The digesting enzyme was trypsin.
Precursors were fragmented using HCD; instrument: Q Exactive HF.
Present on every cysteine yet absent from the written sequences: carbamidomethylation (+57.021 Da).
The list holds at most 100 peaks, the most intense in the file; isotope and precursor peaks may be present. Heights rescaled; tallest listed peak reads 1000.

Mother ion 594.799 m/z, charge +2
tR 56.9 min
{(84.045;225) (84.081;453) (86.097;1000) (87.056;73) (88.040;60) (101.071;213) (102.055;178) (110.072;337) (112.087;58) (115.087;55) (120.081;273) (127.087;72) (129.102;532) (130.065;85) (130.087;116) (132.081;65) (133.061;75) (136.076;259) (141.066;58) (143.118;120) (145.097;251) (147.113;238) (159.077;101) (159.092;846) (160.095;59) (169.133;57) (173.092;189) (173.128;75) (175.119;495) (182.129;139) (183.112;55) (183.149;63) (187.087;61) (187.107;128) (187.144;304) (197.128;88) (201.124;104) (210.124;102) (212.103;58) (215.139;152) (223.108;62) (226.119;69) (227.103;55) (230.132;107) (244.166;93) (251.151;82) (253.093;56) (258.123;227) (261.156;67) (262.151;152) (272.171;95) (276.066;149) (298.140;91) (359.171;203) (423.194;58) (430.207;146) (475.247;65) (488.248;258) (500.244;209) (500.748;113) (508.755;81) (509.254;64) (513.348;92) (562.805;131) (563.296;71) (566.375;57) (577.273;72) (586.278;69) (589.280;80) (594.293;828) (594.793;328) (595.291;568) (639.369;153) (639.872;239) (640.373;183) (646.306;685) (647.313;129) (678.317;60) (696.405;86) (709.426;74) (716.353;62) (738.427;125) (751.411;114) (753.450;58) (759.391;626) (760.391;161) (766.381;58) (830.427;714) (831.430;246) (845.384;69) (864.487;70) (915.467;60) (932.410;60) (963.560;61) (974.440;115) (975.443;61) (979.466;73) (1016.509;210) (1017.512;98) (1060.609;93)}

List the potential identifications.
TAWALGNYHR (99%)

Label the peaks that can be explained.
y1 at 175.119; y3 at 475.247; y4 at 589.280; y5 at 646.306; y6 at 759.391; y7 at 830.427; y8 at 1016.509; y8++ at 508.755; b2 at 173.092; b3 at 359.171; b4 at 430.207; y8-NH3++ at 500.244; a2 at 145.097; int(AW) at 258.123; imm. L/I at 86.097; imm. N at 87.056; imm. H at 110.072; imm. R-NH3 at 112.087; imm. Y at 136.076; imm. W at 159.092; imm. W isotope at 160.095; y8-NH3++ isotope at 500.748; y8++ isotope at 509.254; y5 isotope at 647.313; y6 isotope at 760.391; y7 isotope at 831.430; y8 isotope at 1017.512

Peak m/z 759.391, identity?
At m/z 759.391 the ion is y6, which denotes the last 6 residues (LGNYHR), charge 1+.